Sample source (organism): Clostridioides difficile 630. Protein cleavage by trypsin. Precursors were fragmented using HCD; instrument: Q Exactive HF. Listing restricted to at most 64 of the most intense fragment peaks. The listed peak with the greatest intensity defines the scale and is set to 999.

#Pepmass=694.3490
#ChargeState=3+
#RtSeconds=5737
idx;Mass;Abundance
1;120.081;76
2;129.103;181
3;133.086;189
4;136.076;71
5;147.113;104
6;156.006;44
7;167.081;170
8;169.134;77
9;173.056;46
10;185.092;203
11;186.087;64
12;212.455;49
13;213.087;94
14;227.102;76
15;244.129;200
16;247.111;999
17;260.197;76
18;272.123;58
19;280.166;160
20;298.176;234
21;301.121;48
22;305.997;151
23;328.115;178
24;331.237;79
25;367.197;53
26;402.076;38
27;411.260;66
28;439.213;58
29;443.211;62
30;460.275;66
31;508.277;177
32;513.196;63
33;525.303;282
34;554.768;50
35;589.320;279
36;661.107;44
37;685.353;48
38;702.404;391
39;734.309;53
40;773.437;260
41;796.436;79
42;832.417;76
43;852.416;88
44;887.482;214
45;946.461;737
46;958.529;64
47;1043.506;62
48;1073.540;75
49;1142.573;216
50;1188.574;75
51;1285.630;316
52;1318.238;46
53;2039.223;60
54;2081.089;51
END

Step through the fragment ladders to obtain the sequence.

Precursor: m/z 694.3490; charge: 3+; neutral mass: 2080.025 Da.

y ladder as read from the C-terminus, with water plus a proton (19.018) as the base:
y1 147.113: +128.095 = K
y2 260.197: +113.084 = L/I
y3 331.237: +71.040 = A
y4 460.275: +129.038 = E
y5 589.320: +129.045 = E
y6 702.404: +113.084 = L/I
y7 773.437: +71.033 = A
y8 887.482: +114.045 = N
y9 958.529: +71.047 = A
y10 1073.540: +115.011 = D
y11 1188.574: +115.034 = D
y12 1285.630: +97.056 = P
Difference between MH+ and the last y ion: 795.40 = a stretch that the mass alone does not identify

b series read N-terminus first; origin at a proton (1.007):
b2 173.056: +172.049 = a gap that may be D + G (this step gives no order)
b3 272.123: +99.067 = V

Given the precursor mass, the b ion at 272.123 and the y ion at 1285.630 break bonds that are 524.29 apart: a stretch that the mass alone does not identify

Sequence with mass gaps: <gap 172.049>V<gap 524.29>PDDANALEEALK. L is written for L/I.

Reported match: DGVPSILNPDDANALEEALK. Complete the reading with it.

DG weighs 172.048, for the gap of 172.049.
PSILN weighs 524.296, for the gap of 524.29.
The peptide's calculated mass is 2080.032 Da.

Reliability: 0.99
Peak identities: 129.103 -> y1-H2O | 147.113 -> y1 | 173.056 -> b2 | 244.129 -> a3 | 260.197 -> y2 | 272.123 -> b3 | 280.166 -> int PSI-H2O | 298.176 -> int PSI | 328.115 -> int PDD | 331.237 -> y3 | 411.260 -> int PSIL | 460.275 -> y4 | 513.196 -> int PDDAN | 525.303 -> int PSILN | 589.320 -> y5 | 702.404 -> y6 | 773.437 -> y7 | 887.482 -> y8 | 958.529 -> y9 | 1073.540 -> y10 | 1188.574 -> y11 | 1285.630 -> y12